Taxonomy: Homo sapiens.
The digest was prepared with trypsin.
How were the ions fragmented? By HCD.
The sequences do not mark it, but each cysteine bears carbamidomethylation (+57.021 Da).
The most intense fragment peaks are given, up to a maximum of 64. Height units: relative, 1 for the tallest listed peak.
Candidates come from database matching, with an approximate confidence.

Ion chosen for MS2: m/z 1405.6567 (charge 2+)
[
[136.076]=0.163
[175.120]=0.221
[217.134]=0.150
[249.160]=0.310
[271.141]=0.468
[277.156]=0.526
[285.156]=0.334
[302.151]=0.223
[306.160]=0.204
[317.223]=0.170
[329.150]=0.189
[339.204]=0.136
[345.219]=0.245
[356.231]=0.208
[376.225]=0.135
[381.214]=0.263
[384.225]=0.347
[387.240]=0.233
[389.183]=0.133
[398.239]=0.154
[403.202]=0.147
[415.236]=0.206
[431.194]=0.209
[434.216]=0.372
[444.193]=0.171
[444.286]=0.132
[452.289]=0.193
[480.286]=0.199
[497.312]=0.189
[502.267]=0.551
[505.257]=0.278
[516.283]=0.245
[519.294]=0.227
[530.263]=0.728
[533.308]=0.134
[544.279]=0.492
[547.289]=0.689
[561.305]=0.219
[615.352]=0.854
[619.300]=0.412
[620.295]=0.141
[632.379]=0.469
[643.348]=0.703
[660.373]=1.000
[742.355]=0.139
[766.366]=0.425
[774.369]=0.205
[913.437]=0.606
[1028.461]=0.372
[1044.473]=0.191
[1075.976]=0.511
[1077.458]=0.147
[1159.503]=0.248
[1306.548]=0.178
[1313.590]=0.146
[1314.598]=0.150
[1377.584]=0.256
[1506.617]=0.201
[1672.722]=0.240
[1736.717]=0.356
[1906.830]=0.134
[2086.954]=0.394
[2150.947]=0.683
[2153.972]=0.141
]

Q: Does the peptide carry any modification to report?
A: Yes. To report: oxidation on M15.

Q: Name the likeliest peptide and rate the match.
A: LYVGNIPFGITEEAM[Oxidation]MDFFNAQMR
Confidence: 95%

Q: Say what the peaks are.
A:
136.08: imm Y
175.12: y1
249.16: a2
271.14: internal VGN
277.16: b2
285.16: internal GNI
302.15: internal PFG
306.16: y2
376.23: b3
384.23: internal VGNI
415.24: b4-H2O
434.22: y3
505.26: y4
516.28: internal PFGIT
519.29: a5
530.26: b5-NH3
547.29: b5
619.30: y5
632.38: a6
643.35: b6-NH3
660.37: b6
766.37: y6
913.44: y7
1028.46: y8
1075.98: y18^2
1159.50: y9
1306.55: y10
1377.58: y11
1506.62: y12
1672.72: y14-CH4SO
1736.72: y14
1906.83: y16
2086.95: y18-CH4SO
2150.95: y18

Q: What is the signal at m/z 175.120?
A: The signal at m/z 175.120 corresponds to y1, namely the last residue (R), charge 1+.

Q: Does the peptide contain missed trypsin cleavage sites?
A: The peptide contains none.

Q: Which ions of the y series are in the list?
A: y1, y2, y3, y4, y5, y6, y7, y8, y9, y10, y11, y12, y14, y16 and y18.